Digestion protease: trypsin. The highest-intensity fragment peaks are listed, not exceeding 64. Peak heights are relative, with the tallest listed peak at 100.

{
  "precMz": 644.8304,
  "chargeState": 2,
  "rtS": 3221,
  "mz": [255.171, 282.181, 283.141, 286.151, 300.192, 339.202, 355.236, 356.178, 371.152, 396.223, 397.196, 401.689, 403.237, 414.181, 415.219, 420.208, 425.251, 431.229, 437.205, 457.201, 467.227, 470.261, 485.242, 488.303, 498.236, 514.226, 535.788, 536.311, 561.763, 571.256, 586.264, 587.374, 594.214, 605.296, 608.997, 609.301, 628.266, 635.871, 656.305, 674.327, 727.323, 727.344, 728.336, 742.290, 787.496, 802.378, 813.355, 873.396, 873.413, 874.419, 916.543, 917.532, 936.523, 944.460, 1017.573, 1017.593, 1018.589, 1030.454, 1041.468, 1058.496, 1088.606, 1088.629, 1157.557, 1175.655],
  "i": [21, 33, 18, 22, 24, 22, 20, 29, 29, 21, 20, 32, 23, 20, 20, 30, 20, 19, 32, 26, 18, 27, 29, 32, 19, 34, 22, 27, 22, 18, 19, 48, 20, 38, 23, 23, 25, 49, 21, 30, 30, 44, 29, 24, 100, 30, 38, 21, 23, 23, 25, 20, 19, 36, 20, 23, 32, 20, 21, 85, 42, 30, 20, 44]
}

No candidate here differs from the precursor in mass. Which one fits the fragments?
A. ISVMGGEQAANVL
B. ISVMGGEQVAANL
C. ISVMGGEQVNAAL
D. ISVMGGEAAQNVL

Option A. Tally of matched b and y ions: 8 for A, 5 for B, 5 for C and 6 for D.

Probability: 99%
Matched peaks:
ion	m/z
b11	1058.496
b10	944.460
b3-H2O	282.181
b8	802.378
b7	674.327
y5-NH3	470.261
b3	300.192
b9 isotope	874.419
a4	403.237
b9	873.413
b11-NH3	1041.468
b7-H2O	656.305
b12	1157.557
b4	431.229